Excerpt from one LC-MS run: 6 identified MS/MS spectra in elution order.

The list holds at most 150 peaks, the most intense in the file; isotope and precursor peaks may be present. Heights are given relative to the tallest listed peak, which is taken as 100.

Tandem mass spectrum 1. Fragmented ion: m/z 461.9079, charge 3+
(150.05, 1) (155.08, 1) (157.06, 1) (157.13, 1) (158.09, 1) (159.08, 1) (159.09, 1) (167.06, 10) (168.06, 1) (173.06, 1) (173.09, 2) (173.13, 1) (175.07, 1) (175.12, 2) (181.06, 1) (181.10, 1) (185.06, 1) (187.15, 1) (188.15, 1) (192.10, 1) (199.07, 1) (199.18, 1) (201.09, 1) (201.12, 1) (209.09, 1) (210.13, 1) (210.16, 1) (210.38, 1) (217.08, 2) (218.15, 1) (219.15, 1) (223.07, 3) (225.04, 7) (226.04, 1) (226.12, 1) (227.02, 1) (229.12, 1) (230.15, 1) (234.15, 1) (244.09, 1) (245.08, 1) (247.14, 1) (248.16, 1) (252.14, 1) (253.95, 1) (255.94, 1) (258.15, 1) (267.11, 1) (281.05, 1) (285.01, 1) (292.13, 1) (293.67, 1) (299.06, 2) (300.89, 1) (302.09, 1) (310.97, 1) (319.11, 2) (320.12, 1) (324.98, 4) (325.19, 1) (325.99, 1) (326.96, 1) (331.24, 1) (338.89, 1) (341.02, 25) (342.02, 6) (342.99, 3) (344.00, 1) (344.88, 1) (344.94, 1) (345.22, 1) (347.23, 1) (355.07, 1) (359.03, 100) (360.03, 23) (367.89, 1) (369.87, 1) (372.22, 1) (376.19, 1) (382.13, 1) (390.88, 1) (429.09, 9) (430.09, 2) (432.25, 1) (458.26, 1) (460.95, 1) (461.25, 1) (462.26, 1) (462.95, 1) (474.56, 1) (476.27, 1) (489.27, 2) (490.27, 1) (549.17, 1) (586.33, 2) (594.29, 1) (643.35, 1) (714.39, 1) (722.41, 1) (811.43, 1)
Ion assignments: [(175.12, "y1 +R"), (181.10, "y3++ +EG"), (489.27, "y4 +K"), (586.33, "y5 +P"), (293.67, "y5++"), (158.09, "y1-NH3"), (325.19, "b3-CH4SO"), (490.27, "y4 iso1")]
Best hit: M(+15.99)IQVYFPKEGR, 90%
Share of listed intensity explained: 4%
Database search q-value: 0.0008
From protein: Small ribosomal subunit protein mS22 (MRPS22, P82650)
Protein positions: 192-202

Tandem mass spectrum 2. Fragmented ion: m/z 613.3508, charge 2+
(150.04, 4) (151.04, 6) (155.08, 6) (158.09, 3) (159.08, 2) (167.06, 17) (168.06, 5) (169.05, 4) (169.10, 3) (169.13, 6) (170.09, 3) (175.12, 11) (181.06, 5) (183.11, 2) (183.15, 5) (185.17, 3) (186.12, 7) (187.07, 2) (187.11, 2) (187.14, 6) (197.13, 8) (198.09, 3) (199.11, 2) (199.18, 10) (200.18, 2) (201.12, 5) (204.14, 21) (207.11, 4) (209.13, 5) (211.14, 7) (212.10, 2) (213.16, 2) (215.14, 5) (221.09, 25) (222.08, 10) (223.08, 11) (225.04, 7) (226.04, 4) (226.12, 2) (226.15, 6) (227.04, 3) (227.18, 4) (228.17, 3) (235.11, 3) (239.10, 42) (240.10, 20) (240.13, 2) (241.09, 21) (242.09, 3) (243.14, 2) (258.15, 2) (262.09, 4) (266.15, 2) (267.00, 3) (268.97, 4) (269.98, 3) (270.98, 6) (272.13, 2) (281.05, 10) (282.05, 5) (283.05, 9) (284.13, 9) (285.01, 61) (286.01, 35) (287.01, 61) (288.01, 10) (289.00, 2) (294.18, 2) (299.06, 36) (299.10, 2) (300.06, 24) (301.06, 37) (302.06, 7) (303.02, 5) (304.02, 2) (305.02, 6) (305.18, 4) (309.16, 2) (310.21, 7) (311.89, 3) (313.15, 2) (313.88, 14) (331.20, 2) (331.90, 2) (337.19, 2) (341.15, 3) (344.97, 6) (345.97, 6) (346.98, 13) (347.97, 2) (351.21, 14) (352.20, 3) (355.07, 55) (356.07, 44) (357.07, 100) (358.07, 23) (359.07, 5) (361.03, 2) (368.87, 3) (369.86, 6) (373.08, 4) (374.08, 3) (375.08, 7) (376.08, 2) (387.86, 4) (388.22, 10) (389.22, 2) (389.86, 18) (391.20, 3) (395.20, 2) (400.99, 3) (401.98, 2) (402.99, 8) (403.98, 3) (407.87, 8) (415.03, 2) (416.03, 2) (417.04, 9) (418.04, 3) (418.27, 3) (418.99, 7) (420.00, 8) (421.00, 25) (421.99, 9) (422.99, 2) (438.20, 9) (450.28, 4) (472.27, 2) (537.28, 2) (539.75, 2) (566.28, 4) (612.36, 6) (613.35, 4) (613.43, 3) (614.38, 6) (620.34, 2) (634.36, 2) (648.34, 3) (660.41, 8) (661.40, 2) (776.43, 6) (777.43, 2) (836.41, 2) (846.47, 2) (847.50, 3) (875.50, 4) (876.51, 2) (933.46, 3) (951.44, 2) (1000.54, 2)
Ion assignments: [(204.14, "y2 +GK"), (351.21, "y3 +F"), (450.28, "y4 +V"), (660.41, "y6 +PL"), (846.47, "y8 +GE"), (472.27, "y9++ +P"), (1000.54, "y10 +G"), (226.15, "b2 +KP"), (566.28, "b6"), (776.43, "b8 +PL"), (875.50, "b9 +V"), (186.12, "y2-H2O"), (187.11, "y2-NH3"), (209.13, "b2-NH3"), (266.15, "b3-NH3"), (613.35, "prec++"), (777.43, "b8 iso1"), (876.51, "b9 iso1")]
Best hit: KPGPGEPLVFGK, 90%
Share of listed intensity explained: 8%
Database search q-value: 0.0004
From protein: Branched-chain-amino-acid aminotransferase, mitochondrial (BCAT2, O15382)
Protein positions: 48-59

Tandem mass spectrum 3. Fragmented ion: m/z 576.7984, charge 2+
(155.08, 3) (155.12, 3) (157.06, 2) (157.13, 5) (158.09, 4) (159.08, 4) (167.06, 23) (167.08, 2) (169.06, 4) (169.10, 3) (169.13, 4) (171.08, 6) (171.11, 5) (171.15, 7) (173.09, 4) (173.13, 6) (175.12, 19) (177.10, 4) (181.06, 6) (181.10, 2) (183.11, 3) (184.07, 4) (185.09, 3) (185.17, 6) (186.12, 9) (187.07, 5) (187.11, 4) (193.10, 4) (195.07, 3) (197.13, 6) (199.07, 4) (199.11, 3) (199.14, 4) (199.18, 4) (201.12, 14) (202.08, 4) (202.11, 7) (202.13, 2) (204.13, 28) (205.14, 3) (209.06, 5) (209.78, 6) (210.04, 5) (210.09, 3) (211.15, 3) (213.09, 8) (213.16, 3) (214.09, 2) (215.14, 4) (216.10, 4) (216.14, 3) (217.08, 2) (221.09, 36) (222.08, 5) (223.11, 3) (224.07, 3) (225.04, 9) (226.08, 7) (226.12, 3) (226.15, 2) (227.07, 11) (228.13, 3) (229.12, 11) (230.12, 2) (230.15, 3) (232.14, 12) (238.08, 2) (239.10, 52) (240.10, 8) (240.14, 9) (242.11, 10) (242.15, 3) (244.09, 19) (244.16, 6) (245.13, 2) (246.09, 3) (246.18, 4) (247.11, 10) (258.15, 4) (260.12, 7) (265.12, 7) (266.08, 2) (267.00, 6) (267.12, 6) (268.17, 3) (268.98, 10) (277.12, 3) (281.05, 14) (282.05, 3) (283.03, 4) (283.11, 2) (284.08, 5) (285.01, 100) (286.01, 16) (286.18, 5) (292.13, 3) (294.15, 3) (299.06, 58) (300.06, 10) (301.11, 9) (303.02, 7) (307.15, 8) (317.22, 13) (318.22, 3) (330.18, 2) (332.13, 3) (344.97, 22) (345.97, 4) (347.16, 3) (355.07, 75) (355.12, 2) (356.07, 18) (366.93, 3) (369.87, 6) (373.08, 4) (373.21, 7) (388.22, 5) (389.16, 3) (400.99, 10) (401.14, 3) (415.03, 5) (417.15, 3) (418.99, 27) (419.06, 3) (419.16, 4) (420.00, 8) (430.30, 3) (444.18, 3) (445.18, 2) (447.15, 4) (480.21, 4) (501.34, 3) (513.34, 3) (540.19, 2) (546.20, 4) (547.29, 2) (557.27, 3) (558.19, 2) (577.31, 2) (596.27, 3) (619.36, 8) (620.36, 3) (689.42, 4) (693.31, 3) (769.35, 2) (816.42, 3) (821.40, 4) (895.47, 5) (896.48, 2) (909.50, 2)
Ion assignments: [(204.13, "y2 +GK"), (317.22, "y3 +I"), (430.30, "y4 +L"), (501.34, "y5 +A"), (689.42, "y7 +ST"), (909.50, "y9 +GY"), (244.09, "b2 +DQ"), (301.11, "b3 +G"), (186.12, "y2-H2O"), (187.11, "y2-NH3"), (226.08, "b2-H2O"), (227.07, "b2-NH3"), (283.11, "b3-H2O"), (284.08, "b3-NH3"), (447.15, "b4-NH3"), (216.10, "a2"), (205.14, "y2 iso1"), (318.22, "y3 iso1")]
Best hit: DQGYSTALIGK, 90%
Share of listed intensity explained: 12%
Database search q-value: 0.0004
From protein: Steryl-sulfatase (STS, P08842)
Protein positions: 124-134

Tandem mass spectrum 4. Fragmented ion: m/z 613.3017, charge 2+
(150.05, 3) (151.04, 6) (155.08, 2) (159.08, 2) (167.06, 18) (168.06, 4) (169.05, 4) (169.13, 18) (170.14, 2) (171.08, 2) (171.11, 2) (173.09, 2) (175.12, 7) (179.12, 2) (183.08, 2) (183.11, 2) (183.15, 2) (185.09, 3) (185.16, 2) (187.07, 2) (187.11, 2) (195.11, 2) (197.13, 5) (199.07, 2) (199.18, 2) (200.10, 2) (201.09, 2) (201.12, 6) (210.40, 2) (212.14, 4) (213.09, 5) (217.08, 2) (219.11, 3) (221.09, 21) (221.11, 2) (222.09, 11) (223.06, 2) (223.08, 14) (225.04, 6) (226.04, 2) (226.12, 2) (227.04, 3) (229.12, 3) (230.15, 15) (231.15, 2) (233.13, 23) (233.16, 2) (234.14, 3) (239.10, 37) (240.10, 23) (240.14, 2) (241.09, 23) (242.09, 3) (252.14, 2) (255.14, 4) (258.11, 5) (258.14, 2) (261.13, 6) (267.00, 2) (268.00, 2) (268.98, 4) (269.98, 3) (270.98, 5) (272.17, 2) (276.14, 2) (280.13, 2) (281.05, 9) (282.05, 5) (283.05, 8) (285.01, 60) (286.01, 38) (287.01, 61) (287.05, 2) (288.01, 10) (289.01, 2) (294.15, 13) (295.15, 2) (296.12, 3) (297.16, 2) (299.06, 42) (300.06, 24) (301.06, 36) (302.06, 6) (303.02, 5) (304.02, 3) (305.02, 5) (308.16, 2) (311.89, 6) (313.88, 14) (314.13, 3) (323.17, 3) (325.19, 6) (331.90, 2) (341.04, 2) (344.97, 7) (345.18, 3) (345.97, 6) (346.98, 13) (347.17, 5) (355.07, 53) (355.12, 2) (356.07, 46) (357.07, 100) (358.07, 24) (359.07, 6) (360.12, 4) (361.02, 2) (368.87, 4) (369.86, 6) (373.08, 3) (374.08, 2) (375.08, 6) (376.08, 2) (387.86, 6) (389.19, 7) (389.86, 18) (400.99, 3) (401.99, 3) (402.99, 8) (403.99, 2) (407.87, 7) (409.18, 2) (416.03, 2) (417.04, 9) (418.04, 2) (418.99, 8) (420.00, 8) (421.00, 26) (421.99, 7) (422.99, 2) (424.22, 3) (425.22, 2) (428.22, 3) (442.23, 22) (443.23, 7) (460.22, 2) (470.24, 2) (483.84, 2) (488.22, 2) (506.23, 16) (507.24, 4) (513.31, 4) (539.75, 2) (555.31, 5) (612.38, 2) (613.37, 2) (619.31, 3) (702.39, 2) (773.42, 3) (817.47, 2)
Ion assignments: [(294.15, "y2 +M(+15.99)K"), (409.18, "y3 +D"), (506.23, "y4 +P"), (619.31, "y5 +L"), (261.13, "b2 +M(+15.99)L"), (389.19, "b3 +Q"), (460.22, "b4 +A"), (230.15, "y2-CH4SO"), (276.14, "y2-H2O"), (345.18, "y3-CH4SO"), (442.23, "y4-CH4SO"), (488.22, "y4-H2O"), (702.39, "y6-CH4SO"), (773.42, "y7-CH4SO"), (197.13, "b2-CH4SO"), (325.19, "b3-CH4SO"), (233.13, "a2"), (231.15, "y2-CH4SO iso1"), (234.14, "a2 iso1"), (295.15, "y2 iso1"), (443.23, "y4-CH4SO iso1"), (507.24, "y4 iso1")]
Best hit: M(+15.99)LQAFLPDM(+15.99)K, 90%
Share of listed intensity explained: 12%
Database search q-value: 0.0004
From protein: 17-beta-hydroxysteroid dehydrogenase type 1 (HSD17B1, P14061)
Protein positions: 122-131

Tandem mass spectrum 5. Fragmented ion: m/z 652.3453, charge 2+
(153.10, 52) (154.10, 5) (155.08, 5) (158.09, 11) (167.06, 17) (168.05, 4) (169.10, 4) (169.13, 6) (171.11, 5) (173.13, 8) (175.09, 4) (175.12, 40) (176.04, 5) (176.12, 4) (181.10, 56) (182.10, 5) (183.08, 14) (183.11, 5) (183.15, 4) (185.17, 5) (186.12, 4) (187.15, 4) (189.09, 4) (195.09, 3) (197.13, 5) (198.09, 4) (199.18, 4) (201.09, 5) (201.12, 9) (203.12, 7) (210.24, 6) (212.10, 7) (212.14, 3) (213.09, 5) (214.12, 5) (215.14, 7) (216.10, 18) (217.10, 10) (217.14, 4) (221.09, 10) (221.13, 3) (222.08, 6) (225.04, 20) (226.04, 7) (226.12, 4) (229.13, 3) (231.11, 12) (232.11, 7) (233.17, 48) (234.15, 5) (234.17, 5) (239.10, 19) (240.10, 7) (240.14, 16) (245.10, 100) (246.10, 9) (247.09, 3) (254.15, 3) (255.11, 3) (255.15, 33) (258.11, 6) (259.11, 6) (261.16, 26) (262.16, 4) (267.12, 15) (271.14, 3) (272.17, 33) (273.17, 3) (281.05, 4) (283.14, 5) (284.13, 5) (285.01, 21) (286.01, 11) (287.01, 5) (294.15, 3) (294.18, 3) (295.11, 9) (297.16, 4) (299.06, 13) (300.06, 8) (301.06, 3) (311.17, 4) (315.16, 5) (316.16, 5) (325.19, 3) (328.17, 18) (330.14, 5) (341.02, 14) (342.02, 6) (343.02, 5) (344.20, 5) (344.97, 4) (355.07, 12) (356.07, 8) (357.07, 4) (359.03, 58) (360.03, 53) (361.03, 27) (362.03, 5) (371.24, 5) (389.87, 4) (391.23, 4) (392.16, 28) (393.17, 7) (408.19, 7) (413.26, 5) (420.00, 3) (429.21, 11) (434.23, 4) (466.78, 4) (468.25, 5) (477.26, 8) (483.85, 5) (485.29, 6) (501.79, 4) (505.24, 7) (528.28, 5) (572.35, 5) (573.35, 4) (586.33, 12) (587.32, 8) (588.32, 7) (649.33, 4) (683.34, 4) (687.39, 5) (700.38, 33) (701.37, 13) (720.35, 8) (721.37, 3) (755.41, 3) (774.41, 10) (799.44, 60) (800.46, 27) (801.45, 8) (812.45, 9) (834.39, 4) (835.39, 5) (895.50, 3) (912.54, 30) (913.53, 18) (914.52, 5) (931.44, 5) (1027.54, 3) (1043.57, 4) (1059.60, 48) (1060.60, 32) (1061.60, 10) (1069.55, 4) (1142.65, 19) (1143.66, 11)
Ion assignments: [(175.12, "y1 +R"), (272.17, "y2 +P"), (371.24, "y3 +V"), (485.29, "y4 +N"), (586.33, "y5 +T"), (700.38, "y6 +N"), (799.44, "y7 +V"), (912.54, "y8 +I"), (1059.60, "y9 +F"), (245.10, "b2 +PM(+15.99)"), (392.16, "b3 +F"), (505.24, "b4 +I"), (158.09, "y1-NH3"), (255.15, "y2-NH3"), (468.25, "y4-NH3"), (683.34, "y6-NH3"), (895.50, "y8-NH3"), (181.10, "b2-CH4SO"), (328.17, "b3-CH4SO"), (755.41, "b7-CH4SO"), (477.26, "a4"), (311.17, "internal NVP"), (330.14, "internal NTN"), (408.19, "internal M(+15.99)FI"), (429.21, "internal VNTN"), (176.12, "y1 iso1"), (182.10, "b2-CH4SO iso1"), (273.17, "y2 iso1"), (393.17, "b3 iso1"), (1060.60, "y9 iso1"), (1061.60, "y9 iso2")]
Best hit: PM(+15.99)FIVNTNVPR, 99%
Share of listed intensity explained: 38%
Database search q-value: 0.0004
From protein: Macrophage migration inhibitory factor (MIF, P14174)
Protein positions: 2-12

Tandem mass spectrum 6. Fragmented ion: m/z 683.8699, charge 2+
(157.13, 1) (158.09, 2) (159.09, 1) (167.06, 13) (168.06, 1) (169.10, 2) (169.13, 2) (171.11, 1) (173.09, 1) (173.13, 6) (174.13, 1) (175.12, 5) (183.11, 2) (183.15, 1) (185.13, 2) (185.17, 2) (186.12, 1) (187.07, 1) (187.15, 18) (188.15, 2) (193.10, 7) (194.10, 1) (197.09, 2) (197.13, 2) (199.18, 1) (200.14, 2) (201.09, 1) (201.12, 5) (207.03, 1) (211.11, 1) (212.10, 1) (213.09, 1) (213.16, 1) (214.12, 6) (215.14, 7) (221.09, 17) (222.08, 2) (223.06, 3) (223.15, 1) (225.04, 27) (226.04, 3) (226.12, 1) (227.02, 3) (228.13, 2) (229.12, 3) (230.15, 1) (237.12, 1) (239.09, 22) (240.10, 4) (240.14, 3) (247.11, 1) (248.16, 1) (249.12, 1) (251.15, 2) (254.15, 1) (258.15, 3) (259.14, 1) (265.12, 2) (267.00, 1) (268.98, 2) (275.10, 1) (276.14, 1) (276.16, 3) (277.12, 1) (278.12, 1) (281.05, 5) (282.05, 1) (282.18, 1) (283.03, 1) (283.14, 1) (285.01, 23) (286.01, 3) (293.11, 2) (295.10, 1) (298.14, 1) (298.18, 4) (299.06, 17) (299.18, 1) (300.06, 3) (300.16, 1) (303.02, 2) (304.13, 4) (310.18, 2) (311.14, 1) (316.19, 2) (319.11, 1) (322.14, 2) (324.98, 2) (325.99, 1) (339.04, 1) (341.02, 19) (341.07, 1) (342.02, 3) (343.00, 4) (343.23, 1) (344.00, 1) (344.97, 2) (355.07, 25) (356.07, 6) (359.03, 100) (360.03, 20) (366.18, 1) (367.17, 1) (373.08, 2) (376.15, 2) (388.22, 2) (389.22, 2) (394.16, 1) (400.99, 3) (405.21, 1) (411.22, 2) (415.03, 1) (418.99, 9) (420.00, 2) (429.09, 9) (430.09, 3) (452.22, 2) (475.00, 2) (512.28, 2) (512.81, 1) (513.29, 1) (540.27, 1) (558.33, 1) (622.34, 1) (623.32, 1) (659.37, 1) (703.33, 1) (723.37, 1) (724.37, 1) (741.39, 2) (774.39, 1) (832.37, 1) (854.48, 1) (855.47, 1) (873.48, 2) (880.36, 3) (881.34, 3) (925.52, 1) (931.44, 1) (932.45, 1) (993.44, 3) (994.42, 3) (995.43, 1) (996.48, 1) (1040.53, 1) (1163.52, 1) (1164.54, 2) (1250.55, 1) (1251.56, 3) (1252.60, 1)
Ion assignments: [(512.28, "y4"), (741.39, "y6 +TQ"), (854.48, "y7 +L"), (925.52, "y8 +A"), (1040.53, "y9 +D"), (214.12, "b2 +VN"), (855.47, "b8"), (622.34, "y5-H2O"), (623.32, "y5-NH3"), (723.37, "y6-H2O"), (197.09, "b2-NH3"), (310.18, "b3-NH3"), (186.12, "a2"), (513.29, "y4 iso1"), (724.37, "y6-H2O iso1")]
Best hit: VNLDALTQHLDK, 90%
Share of listed intensity explained: 4%
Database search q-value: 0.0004
From protein: sn-1-specific diacylglycerol lipase ABHD11 (ABHD11, Q8NFV4)
Protein positions: 225-236

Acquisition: Taxon: Homo sapiens. Chorionic villi homogenized in SDS or urea-thiourea buffer; SDS removed by 1DE-gel concentration then in-gel trypsin digestion, or in-solution digestion; nanoLC C18, Q Exactive HF-X, HCD top 20. The sample: material: chorionic villus. Proteins were cut into peptides with trypsin.